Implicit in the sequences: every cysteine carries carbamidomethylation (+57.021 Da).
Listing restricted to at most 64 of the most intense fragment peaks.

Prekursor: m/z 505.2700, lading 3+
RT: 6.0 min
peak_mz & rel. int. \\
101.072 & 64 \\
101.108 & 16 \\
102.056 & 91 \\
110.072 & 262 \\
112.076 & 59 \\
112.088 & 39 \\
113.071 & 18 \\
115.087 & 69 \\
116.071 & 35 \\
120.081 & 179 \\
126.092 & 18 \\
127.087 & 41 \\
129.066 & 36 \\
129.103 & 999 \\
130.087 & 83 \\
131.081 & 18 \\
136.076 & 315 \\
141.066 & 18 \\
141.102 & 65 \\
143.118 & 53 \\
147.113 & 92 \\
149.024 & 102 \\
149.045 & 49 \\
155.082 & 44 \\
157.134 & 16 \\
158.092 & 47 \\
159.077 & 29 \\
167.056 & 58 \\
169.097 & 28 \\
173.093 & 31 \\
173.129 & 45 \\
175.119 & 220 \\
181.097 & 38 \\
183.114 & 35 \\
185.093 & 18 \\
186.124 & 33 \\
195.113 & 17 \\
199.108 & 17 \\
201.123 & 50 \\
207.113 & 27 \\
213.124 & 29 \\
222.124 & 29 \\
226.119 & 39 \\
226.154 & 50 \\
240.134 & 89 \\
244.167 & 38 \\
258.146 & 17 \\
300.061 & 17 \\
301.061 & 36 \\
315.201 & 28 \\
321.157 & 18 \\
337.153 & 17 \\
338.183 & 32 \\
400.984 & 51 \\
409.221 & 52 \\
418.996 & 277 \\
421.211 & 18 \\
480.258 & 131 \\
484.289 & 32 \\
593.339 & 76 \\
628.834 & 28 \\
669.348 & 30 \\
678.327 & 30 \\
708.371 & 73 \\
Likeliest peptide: KEKYEKDIAAYR
Assignment confidence: 99%
Mods: none
Matched intensity: 27%
Bonds covered: 7 of 11
Neutral mass: 1512.788 Da
Matched peaks: 136.08 immonium Y, 175.12 y1, 480.26 y4, 102.06 immonium E, 240.13 b2-H2O, 593.34 y5, 708.37 y6, 409.22 y3, 158.09 y1-NH3, 112.09 immonium R-NH3, 338.18 y2, 628.83 y10++, 321.16 y2-NH3, 421.21 int(EKY), 258.15 b2, 101.11 a1

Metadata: Sample species: Homo sapiens. Experimental condition: material: peripheral blood mononuclear cells; treatment: inflammatory stimulation plus dexamethasone; extract: nuclear proteins; method: Q Exactive LC-MS/MS. Fragmentation was carried out by HCD.